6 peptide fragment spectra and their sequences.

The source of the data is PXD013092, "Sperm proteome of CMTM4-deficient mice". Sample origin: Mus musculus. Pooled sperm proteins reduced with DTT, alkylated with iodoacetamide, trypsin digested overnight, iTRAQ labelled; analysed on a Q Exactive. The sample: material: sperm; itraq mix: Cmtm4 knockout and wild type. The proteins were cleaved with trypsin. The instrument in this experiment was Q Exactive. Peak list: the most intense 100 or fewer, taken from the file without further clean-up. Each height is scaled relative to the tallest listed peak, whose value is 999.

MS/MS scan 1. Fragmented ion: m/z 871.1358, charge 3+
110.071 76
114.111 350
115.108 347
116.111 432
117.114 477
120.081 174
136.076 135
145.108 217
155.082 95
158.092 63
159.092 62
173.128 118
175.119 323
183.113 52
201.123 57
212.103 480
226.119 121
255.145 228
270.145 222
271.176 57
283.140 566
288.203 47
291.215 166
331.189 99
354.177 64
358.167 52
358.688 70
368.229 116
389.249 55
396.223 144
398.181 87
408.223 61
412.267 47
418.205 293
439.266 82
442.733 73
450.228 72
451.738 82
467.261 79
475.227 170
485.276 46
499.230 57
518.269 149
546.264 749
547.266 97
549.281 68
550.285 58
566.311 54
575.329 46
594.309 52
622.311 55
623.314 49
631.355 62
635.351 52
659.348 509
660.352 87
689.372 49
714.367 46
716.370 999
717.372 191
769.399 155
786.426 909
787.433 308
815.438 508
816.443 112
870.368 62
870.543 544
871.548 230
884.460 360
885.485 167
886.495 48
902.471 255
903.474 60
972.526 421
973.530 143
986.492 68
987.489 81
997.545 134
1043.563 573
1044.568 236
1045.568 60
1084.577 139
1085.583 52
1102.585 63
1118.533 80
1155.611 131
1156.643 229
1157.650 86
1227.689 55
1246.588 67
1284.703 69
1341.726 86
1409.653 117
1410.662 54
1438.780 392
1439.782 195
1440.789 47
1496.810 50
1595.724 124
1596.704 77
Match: (+144.10)-SADGALGVSISAPGGAIASVPNWTLR
Estimated confidence: 0.99
Fragment ions: 175.119: y1 | 288.203: y2 | 389.249: y3 | 575.329: y4 | 689.372: y5 | 786.426: y6 | 972.526: y8 | 1043.563: y9 | 1156.643: y10 | 1227.689: y11 | 1284.703: y12 | 1341.726: y13 | 1438.780: y14 | 418.205: b3 | 475.227: b4 | 546.264: b5 | 659.348: b6 | 716.370: b7 | 815.438: b8 | 902.471: b9 | 1102.585: b11 | 158.092: y1-NH3 | 271.176: y2-NH3 | 769.399: y6-NH3 | 884.460: b9-H2O | 997.545: b10-H2O | 1084.577: b11-H2O | 1155.611: b12-H2O | 518.269: a5 | 631.355: a6 | 155.082: internal PG | 173.128: internal SI-CO | 183.113: internal SI-H2O | 201.123: internal SI | 212.103: internal PN | 226.119: internal APG | 283.140: internal APGG | 396.223: internal PGGAI | 398.181: internal PNW | 467.261: internal PGGAIA | 499.230: internal PNWT | 159.092: imm. W | 145.108: cleaved tag | 114.111: reporter | 115.108: reporter | 116.111: reporter | 117.114: reporter | 547.266: b5 isotope | 660.352: b6 isotope | 717.372: b7 isotope | 787.433: y6 isotope | 816.443: b8 isotope | 903.474: b9 isotope | 973.530: y8 isotope | 1044.568: y9 isotope | 1045.568: y9 2nd isotope | 1085.583: b11-H2O isotope | 1157.650: y10 isotope | 1439.782: y14 isotope | 1440.789: y14 2nd isotope

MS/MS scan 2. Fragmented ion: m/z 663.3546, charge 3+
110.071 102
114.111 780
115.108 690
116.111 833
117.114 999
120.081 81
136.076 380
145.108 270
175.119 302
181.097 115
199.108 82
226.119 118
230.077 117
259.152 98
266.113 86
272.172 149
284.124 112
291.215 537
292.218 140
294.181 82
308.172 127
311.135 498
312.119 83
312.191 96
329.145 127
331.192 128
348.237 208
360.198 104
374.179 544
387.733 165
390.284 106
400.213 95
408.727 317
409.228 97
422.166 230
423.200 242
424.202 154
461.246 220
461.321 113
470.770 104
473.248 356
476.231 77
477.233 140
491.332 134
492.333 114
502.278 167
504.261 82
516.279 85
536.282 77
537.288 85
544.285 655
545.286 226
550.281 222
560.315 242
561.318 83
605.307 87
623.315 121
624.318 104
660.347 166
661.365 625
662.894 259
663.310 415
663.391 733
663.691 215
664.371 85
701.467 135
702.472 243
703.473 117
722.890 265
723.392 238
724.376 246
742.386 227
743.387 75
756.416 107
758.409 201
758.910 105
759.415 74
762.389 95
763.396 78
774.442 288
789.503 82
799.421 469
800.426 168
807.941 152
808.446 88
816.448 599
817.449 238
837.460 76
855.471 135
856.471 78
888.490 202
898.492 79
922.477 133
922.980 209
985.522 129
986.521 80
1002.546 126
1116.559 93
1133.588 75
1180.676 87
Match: (+144.10)-NDVAPTLMSVPQYRPR
Estimated confidence: 0.99
Fragment ions: 175.119: y1 | 272.172: y2 | 360.198: y5++ | 816.448: y6 | 408.727: y6++ | 1002.546: y8 | 1133.588: y9 | 722.890: y12++ | 758.409: y13++ | 807.941: y14++ | 259.152: b1 | 374.179: b2 | 473.248: b3 | 544.285: b4 | 742.386: b6 | 855.471: b7 | 799.421: y6-NH3 | 400.213: y6-NH3++ | 898.492: y7-NH3 | 985.522: y8-NH3 | 1116.559: y9-NH3 | 724.376: b6-H2O | 837.460: b7-H2O | 181.097: internal PT-H2O | 199.108: internal PT | 226.119: internal PQ | 294.181: internal PTL-H2O | 312.191: internal PTL | 545.286: internal PQYR | 136.076: imm. Y | 145.108: cleaved tag | 114.111: reporter | 115.108: reporter | 116.111: reporter | 117.114: reporter | 409.228: y6++ isotope | 723.392: y12++ isotope | 743.387: b6 isotope | 758.910: y13++ isotope | 759.415: y13++ 2nd isotope | 800.426: y6-NH3 isotope | 808.446: y14++ isotope | 817.449: y6 isotope | 856.471: b7 isotope | 986.521: y8-NH3 isotope

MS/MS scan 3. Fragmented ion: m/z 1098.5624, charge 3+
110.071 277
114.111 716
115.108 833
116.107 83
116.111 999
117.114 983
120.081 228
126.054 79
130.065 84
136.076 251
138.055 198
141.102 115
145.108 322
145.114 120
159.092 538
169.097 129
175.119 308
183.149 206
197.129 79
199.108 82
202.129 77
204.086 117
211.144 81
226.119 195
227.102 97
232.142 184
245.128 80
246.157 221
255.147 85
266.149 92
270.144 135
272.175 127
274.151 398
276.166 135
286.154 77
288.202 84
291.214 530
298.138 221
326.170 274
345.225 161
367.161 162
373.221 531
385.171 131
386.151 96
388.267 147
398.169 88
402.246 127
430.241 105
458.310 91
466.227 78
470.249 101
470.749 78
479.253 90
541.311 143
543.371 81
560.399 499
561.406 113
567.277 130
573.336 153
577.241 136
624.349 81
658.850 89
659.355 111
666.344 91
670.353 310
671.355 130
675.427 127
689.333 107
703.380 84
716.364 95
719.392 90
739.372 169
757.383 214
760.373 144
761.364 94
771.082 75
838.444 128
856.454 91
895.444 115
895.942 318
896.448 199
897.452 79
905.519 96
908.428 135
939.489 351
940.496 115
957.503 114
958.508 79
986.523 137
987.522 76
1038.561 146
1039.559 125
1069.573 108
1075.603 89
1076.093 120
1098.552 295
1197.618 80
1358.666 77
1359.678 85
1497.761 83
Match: (+144.10)-EVPAESVTVWIDPLDATQEYTEDLRK(+144.10) at M+1
Estimated confidence: 0.85
Other candidates: (+144.10)-EVPAESVTVWIDPLDATQ(+0.98)EYTEDLRK(+144.10) (confidence 0.10)
Fragment ions (first sequence): 291.214: y1 | 560.399: y3 | 675.427: y4 | 905.519: y6 | 1197.618: y8 | 1497.761: y11 | 274.151: b1 | 373.221: b2 | 541.311: b4 | 670.353: b5 | 757.383: b6 | 856.454: b7 | 957.503: b8 | 543.371: y3-NH3 | 739.372: b6-H2O | 838.444: b7-H2O | 939.489: b8-H2O | 1038.561: b9-H2O | 246.157: a1 | 345.225: a2 | 298.138: internal PAE | 326.170: internal IDP | 385.171: internal PAES | 136.076: imm. Y | 159.092: imm. W | 145.108: cleaved tag | 114.111: reporter | 115.108: reporter | 116.107: reporter | 116.111: reporter | 117.114: reporter | 561.406: y3 isotope | 671.355: b5 isotope | 940.496: b8-H2O isotope | 958.508: b8 isotope | 1039.559: b9-H2O isotope

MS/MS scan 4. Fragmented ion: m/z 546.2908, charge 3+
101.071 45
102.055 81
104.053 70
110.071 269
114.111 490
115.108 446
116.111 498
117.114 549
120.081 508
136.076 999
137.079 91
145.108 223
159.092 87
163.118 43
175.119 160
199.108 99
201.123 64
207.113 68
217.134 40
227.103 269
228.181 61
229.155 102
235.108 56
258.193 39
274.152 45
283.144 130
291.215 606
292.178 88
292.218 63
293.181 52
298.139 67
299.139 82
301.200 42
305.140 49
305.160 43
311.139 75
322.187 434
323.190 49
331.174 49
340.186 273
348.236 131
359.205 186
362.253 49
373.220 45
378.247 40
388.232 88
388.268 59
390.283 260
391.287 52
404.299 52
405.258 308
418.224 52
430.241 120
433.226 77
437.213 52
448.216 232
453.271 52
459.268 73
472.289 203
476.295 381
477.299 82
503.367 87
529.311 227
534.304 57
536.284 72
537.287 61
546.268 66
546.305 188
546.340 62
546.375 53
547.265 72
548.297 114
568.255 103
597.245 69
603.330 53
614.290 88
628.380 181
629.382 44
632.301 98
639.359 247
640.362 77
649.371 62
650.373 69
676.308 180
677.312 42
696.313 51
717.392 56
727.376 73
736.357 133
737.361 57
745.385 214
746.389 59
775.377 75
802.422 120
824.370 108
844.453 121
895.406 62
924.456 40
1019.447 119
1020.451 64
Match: (+144.10)-ADVVVLAGAVC(+57.02)DFR at M+1
Estimated confidence: 0.99
Fragment ions: 175.119: y1 | 322.187: y2 | 437.213: y3 | 597.245: y4 | 696.313: y5 | 824.370: y7 | 895.406: y8 | 331.174: b2 | 430.241: b3 | 529.311: b4 | 628.380: b5 | 305.160: y2-NH3 | 120.081: imm. F | 145.108: cleaved tag | 114.111: reporter | 115.108: reporter | 116.111: reporter | 117.114: reporter | 323.190: y2 isotope | 629.382: b5 isotope

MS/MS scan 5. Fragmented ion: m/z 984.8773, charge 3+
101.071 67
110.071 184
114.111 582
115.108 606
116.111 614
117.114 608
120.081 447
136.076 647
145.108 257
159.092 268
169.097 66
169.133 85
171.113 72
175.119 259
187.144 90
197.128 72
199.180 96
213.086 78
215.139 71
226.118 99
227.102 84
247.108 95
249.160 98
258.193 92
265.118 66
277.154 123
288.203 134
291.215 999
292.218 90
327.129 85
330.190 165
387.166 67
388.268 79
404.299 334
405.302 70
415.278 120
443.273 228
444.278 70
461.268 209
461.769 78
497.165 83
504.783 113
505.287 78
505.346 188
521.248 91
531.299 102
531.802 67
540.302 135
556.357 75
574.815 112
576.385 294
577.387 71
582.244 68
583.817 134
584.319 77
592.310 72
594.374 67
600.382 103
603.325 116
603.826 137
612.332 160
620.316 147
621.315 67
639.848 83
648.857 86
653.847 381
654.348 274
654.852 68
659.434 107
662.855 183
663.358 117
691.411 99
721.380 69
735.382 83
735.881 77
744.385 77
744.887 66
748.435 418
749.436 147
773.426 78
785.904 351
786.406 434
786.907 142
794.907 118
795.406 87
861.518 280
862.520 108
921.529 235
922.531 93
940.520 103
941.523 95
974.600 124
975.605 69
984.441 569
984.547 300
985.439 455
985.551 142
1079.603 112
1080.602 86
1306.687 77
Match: (+144.10)-K(+144.10)IEFDSASGTYTLYLIIGDATLK(+144.10) at M+1
Estimated confidence: 0.90
Fragment ions: 291.215: y1 | 404.299: y2 | 505.346: y3 | 576.385: y4 | 691.411: y5 | 748.435: y6 | 861.518: y7 | 974.600: y8 | 659.434: b3 | 921.529: b5 | 461.268: b5++ | 504.783: b6++ | 1079.603: b7 | 540.302: b7++ | 583.817: b8++ | 612.332: b9++ | 662.855: b10++ | 744.385: b11++ | 794.907: b12++ | 531.299: b7-H2O++ | 574.815: b8-H2O++ | 603.325: b9-H2O++ | 1306.687: b10-H2O | 653.847: b10-H2O++ | 735.382: b11-H2O++ | 785.904: b12-H2O++ | 984.547: precursor+++ | 171.113: internal IG | 187.144: internal TL-CO | 197.128: internal TL-H2O | 215.139: internal TL | 247.108: internal TY-H2O | 249.160: internal LY-CO | 265.118: internal TY | 277.154: internal LY | 120.081: imm. F | 136.076: imm. Y | 145.108: cleaved tag | 114.111: reporter | 115.108: reporter | 116.111: reporter | 117.114: reporter | 292.218: y1 isotope | 405.302: y2 isotope | 461.769: b5++ isotope | 505.287: b6++ isotope | 531.802: b7-H2O++ isotope | 577.387: y4 isotope | 584.319: b8++ isotope | 603.826: b9-H2O++ isotope | 654.348: b10-H2O++ isotope | 654.852: b10-H2O++ 2nd isotope | 663.358: b10++ isotope | 735.881: b11-H2O++ isotope | 744.887: b11++ isotope | 749.436: y6 isotope | 786.406: b12-H2O++ isotope | 786.907: b12-H2O++ 2nd isotope | 795.406: b12++ isotope | 862.520: y7 isotope | 922.531: b5 isotope | 975.605: y8 isotope | 1080.602: b7 isotope

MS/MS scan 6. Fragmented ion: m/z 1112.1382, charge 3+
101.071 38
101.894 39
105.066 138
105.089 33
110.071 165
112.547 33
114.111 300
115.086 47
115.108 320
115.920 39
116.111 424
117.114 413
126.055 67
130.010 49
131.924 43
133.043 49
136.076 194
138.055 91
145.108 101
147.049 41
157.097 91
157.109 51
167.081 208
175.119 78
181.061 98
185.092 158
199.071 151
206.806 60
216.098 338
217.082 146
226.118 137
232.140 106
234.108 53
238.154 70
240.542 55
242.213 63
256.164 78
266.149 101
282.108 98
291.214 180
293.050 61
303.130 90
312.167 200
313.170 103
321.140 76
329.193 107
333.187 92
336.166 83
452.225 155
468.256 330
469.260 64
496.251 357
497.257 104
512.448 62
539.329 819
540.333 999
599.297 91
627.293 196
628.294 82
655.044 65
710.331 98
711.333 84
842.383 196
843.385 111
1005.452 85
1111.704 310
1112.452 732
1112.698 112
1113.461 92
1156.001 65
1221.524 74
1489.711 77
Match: (+144.10)-STYMTNYSEPQPTHYSC(+57.02)C(+57.02)VYDPSVSQS at M+2
Estimated confidence: 0.90
Fragment ions: 234.108: y2 | 321.140: y3 | 232.140: b1 | 333.187: b2 | 496.251: b3 | 627.293: b4 | 842.383: b6 | 1005.452: b7 | 1221.524: b9 | 216.098: y2-H2O | 217.082: y2-NH3 | 303.130: y3-H2O | 710.331: b5-H2O | 468.256: a3 | 599.297: a4 | 336.166: internal PTH | 101.071: imm. Q | 110.071: imm. H | 133.043: imm. C(cam) | 136.076: imm. Y | 145.108: cleaved tag | 114.111: reporter | 115.108: reporter | 116.111: reporter | 117.114: reporter | 469.260: a3 isotope | 497.257: b3 isotope | 628.294: b4 isotope | 711.333: b5-H2O isotope | 843.385: b6 isotope